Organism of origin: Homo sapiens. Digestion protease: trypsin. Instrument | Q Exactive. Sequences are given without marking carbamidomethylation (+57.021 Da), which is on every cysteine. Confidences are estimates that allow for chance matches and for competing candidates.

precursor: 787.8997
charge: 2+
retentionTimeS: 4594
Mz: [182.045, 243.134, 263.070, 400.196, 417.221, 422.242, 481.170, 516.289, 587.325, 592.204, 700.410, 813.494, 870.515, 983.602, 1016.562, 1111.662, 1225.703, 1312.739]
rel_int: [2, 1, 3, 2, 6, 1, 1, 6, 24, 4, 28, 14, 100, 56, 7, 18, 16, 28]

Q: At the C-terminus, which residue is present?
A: R = arginine.

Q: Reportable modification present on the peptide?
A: Yes. The peptide carries the following: deamidation on N1 and oxidation on M2.

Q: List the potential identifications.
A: N(deam)M(ox)SNQLGLLAVNQR, probability 0.99

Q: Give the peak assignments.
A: 417.221 y3, 516.289 y4, 587.325 y5, 700.410 y6, 813.494 y7, 870.515 y8, 983.602 y9, 1111.662 y10, 1225.703 y11, 1312.739 y12, 263.070 b2, 592.204 b5, 400.196 y3-NH3

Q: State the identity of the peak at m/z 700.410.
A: The signal at m/z 700.410 is annotated y6: the last 6 residues (LAVNQR), charge 1+.

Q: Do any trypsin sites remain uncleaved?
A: No site was missed.